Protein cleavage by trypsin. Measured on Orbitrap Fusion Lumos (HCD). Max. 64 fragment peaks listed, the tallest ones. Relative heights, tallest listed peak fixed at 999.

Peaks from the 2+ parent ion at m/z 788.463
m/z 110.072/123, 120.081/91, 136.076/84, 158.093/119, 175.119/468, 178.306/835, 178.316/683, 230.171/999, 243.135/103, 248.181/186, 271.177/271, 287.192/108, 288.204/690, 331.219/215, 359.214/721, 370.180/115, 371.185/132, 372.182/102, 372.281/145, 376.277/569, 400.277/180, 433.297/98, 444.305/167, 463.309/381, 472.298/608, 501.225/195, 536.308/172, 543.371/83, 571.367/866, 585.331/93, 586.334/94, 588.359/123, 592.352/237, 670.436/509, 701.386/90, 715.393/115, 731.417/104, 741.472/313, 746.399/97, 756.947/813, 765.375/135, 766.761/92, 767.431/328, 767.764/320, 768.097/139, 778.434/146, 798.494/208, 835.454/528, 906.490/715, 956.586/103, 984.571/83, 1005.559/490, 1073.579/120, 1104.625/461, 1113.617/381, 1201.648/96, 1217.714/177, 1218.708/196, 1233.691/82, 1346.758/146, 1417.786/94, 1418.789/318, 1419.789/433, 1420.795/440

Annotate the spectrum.
y1 (376.277), y2 (463.309), y3 (592.352), y4 (778.434), y5 (835.454), y6 (906.490), y7 (1005.559), y8 (1104.625), y9 (1217.714), b1 (359.214), b2 (472.298), b3 (571.367), b4 (670.436), b5 (741.472), b6 (798.494), b7 (984.571), b8 (1113.617), a1 (331.219), a2 (444.305), a3 (543.371), a7 (956.586), tag ion (230.171), y9 isotope (1218.708)

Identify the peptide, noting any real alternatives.
(tmt)-EIVVAGWESK(tmt) (prob. 99%)

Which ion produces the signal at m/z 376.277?
The peak at m/z 376.277 is assigned to y1, which represents the last residue (K), charge 1+.

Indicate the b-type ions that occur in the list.
b1, b2, b3, b4, b5, b6, b7 and b8.

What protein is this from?
Glutathione S-transferase DHAR2 (DHAR2, Q9FRL8), residues 201 to 210; number of other genes with the same peptide: 1.